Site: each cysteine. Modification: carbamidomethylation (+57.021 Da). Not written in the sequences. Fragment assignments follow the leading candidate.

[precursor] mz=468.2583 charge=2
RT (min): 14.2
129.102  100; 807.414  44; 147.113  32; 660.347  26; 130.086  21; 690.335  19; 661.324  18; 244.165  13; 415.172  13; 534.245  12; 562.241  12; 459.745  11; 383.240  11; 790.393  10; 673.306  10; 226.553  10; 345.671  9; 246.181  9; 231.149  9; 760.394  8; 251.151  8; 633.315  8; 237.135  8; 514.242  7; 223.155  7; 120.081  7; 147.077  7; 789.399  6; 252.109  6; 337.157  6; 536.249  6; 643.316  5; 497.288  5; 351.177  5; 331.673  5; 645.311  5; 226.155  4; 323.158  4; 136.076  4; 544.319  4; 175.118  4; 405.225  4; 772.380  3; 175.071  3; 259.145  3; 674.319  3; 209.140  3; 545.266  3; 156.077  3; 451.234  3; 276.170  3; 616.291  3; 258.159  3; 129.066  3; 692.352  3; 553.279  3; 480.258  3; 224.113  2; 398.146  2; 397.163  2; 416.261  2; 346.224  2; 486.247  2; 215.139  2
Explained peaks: 147.113 = y1 +K, 246.181 = y2 +V, 383.240 = y3 +H, 497.288 = y4 +N, 660.347 = y5 +Y, 807.414 = y6 +F, 276.170 = b2 +KF, 553.279 = b4 +YN, 690.335 = b5 +H, 345.671 = b5++, 789.399 = b6 +V, 129.102 = y1-H2O, 130.086 = y1-NH3, 480.258 = y4-NH3, 643.316 = y5-NH3, 790.393 = y6-NH3, 258.159 = b2-H2O, 259.145 = b2-NH3, 536.249 = b4-NH3, 673.306 = b5-NH3, 337.157 = b5-NH3++, 772.380 = b6-NH3, 459.745 = parent-NH3++, 209.140 = int HV-CO, 224.113 = int NH-CO, 237.135 = int HV, 252.109 = int NH, 351.177 = int NHV, 415.172 = int YNH, 514.242 = int YNHV, 562.241 = int FYNH, 120.081 = imm F, 136.076 = imm Y
Top candidate: KFYNHVK
Reliability: 0.99
Modified residues: none
Formula: C45H66N12O10
Error: -0.5 ppm
Share of listed intensity explained: 71%
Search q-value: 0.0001
From protein: CRISPR system Cms protein Csm2 (Ferpe_1553, H9UDM7)
Position in protein: 57-63
Precursor neutral mass: 934.502 Da
Order not fixed by the main ion series: none

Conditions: Derived from Fervidobacterium pennivorans DSM 9078. Recorded for this sample: strain: DSM 9078; genome: CP003260. Proteolysis was carried out with trypsin. The measurements were made on Orbitrap Exploris 480.